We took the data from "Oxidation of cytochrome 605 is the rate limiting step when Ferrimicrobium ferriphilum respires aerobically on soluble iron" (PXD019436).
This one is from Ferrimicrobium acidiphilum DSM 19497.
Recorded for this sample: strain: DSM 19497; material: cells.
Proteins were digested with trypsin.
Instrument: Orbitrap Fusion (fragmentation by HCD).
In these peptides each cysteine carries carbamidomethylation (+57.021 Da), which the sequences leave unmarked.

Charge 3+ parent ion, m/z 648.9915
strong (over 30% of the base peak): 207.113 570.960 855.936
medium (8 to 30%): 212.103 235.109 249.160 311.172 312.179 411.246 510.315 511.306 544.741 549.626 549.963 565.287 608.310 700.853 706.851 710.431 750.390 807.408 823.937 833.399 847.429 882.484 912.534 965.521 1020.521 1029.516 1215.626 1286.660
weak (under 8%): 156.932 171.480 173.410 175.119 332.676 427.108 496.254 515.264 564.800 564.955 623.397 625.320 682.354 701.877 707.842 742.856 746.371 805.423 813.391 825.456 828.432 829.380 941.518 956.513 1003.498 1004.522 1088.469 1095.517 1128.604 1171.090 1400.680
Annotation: y1 +R 175.12 | y2 +H 312.18 | y3 +V 411.25 | y4 +V 510.32 | y5 +L 623.40 | y6 +S 710.43 | y7 +D 825.46 | y8 +G 882.48 | y9 +M[Oxidation] 1029.52 | y9++ 515.26 | y10 +V 1128.60 | y10++ 564.80 | y11 +S 1215.63 | y11++ 608.31 | y12 +A 1286.66 | y13 +N 1400.68 | y13++ 700.85 | y14++ +V 750.39 | y15++ +N 807.41 | y16++ +P 855.94 | y16+++ 570.96 | b2 +AY 235.11 | y9-CH4SO 965.52 | y16-CH4SO++ 823.94 | y16-NH3++ 847.43 | a2 207.11 | int. PN 212.10 | int. PNV 311.17 | int. PNVNA 496.25
Proposed peptide: AYPNVNASVM[Oxidation]GDSLVVHR - secure
Mods: oxidation on M10
Molecular formula: C83H133N25O27S
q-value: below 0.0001
Source protein: Dihydrolipoamide acetyltransferase component of pyruvate dehydrogenase complex (sucB, A0A0D8FY22)
Protein positions: 210-227
Protein's organism: Ferrimicrobium acidiphilum
Precursor neutral mass: 1943.953 Da